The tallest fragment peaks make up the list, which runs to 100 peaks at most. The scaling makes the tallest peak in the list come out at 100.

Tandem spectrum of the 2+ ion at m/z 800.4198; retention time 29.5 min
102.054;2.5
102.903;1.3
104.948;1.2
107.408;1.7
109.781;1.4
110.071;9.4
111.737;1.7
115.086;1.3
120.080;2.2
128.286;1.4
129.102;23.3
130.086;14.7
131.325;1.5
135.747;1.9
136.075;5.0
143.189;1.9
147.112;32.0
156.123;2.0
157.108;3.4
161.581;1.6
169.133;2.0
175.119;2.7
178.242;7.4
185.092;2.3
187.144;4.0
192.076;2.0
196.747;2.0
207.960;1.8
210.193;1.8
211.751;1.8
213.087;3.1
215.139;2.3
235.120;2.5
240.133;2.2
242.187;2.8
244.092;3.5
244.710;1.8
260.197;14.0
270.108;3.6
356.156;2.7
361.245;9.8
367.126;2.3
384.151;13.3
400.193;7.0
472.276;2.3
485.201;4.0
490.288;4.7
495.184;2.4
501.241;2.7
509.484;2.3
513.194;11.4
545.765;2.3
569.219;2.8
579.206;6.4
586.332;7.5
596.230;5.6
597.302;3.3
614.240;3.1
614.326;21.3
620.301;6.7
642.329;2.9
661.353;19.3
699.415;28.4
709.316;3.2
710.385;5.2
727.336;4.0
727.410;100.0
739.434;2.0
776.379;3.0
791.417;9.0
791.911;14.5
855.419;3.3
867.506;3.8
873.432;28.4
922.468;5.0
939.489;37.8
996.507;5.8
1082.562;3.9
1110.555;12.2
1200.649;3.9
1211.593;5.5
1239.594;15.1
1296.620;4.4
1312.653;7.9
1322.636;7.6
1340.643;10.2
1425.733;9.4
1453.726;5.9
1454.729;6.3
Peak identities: 147.112 = y1 | 260.197 = y2 | 361.245 = y3 | 490.288 = y4 | 661.353 = y6 | 776.379 = y7 | 873.432 = y8 | 1200.649 = y11 | 400.193 = b3 | 501.241 = b4 | 614.326 = b5 | 727.410 = b6 | 939.489 = b8 | 996.507 = b9 | 1110.555 = b10 | 1239.594 = b11 | 620.301 = b11 2+ | 1340.643 = b12 | 1453.726 = b13 | 129.102 = y1-H2O | 130.086 = y1-NH3 | 242.187 = y2-H2O | 472.276 = y4-H2O | 855.419 = y8-H2O | 1312.653 = y12-NH3 | 1425.733 = y13-H2O | 597.302 = b5-NH3 | 710.385 = b6-NH3 | 922.468 = b8-NH3 | 1322.636 = b12-H2O | 586.332 = a5 | 699.415 = a6 | 1082.562 = a10 | 791.417 = parent-H2O 2+ | 791.911 = parent-NH3 2+ | 185.092 = int. PD-CO | 187.144 = int. TI-CO | 213.087 = int. PD | 215.139 = int. TI | 244.092 = int. NE | 270.108 = int. PDG | 384.151 = int. PDGN | 513.194 = int. PDGNE | 614.240 = int. PDGNET | 102.054 = Imm-E | 1454.729 = b13 M+1
Proposed peptides:
1) RNETIIPDGNETLK | 99%
Formula: C67H114N20O25
Precursor mass error: -0.8 ppm
Matched intensity: 81%
Bonds covered: 11 of 13

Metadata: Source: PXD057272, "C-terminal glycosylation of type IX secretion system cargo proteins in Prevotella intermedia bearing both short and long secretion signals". The sample derives from Prevotella intermedia ATCC 25611 = DSM 20706. Sample details: strain: ATCC 25611; medium: brain-heart infusion and tryptic soy broth with hemin, vitamin K and cysteine; time: 24 h growth. Peptides were generated by digestion with trypsin. Data acquired on Orbitrap Fusion Lumos.